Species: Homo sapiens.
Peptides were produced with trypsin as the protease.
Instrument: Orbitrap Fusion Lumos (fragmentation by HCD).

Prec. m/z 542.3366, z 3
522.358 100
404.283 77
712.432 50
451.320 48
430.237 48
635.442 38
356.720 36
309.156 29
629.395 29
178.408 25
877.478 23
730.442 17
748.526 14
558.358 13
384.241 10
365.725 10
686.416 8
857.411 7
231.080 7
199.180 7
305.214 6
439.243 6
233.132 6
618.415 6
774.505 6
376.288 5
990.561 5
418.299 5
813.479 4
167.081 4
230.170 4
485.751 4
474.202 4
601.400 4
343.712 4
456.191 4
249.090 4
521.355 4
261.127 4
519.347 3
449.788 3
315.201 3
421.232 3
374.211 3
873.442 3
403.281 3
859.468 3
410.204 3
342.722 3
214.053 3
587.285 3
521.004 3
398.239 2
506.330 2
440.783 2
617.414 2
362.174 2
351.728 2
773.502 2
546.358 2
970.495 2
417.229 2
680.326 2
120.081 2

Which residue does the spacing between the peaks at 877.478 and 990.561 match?
A residue mass of 113.084, that of leucine or isoleucine (L/I), matches the observed gap of 113.083.

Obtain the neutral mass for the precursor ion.
Taking the proton mass 1.00728 off the m/z and then multiplying by 3 gives 1623.988 Da.

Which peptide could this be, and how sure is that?
[TMTpro]-VPGATM[Oxidation]LLAK[TMTpro]
Conf.: 0.99

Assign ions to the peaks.
y1: 451.320
y2: 522.358
y3: 635.442
y4: 748.526
b1: 404.283
b3: 558.358
b4: 629.395
b5: 730.442
b6: 877.478
b7: 990.561
y3-NH3: 618.415
b5-H2O: 712.432
b6-CH4SO: 813.479
b6-H2O: 859.468
a1: 376.288
a4: 601.400
parent-CH4SO^3+: 521.004
internal TM[Oxidation]-H2O: 231.080
internal M[Oxidation]L-CO: 233.132
internal TM[Oxidation]: 249.090
internal M[Oxidation]L: 261.127
internal TM[Oxidation]L: 362.174
internal M[Oxidation]LL: 374.211
internal PGATM[Oxidation]: 474.202
internal PGATM[Oxidation]L: 587.285
whole tag: 305.214

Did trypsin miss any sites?
There are none.

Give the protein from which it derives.
Methylmalonate-semialdehyde/malonate-semialdehyde dehydrogenase [acylating], mitochondrial (ALDH6A1, Q02252), residues 214 to 223.